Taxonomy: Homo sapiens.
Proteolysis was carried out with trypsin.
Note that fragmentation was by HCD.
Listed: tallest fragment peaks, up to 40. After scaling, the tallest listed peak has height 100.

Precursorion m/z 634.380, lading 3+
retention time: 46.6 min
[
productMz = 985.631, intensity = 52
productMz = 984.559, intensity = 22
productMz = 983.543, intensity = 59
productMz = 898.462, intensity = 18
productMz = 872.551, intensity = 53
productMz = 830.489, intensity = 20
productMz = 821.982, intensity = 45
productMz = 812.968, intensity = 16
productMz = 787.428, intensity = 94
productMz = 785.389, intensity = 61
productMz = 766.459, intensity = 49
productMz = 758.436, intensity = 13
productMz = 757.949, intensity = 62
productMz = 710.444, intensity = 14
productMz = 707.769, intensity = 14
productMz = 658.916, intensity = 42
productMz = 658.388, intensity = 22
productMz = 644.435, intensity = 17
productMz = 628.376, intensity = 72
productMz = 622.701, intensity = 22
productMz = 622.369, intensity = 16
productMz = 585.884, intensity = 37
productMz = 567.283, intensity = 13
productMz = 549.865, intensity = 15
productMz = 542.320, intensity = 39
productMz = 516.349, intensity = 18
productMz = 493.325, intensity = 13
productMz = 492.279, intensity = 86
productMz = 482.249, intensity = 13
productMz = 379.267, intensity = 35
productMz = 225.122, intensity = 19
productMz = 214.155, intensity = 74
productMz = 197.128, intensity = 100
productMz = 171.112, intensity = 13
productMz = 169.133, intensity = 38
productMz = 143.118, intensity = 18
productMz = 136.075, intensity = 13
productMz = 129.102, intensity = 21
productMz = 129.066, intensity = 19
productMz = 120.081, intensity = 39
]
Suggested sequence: QIQNTFAILDLKLQKK, probability 0.99
Elemental formula: C87H149N23O24
Monoisotopic mass: 1900.1146 Da
Intensity explained: 52%
Protein match: Uncharacterized protein C8orf74 (C8orf74, Q6P047)
Species: Homo sapiens
Order not shown by the fragments: Q1-I2, N4-T5, F6-A7, L13-K16
Ions assigned:
516.35,y4
644.44,y5 +K
379.27,y6++ +L
872.55,y7 +D
985.63,y8 +L
493.33,y8++
549.87,y9++ +I
658.92,y11++ +FA
766.46,y13++ +NT
830.49,y14++ +Q
129.10,y1-H2O
757.95,y13-NH3++
821.98,y14-NH3++
225.12,b2-NH3
567.28,b5-H2O
785.39,b7-H2O
898.46,b8-H2O
214.16,a2
628.38,prec-H2O+++
120.08,immonium F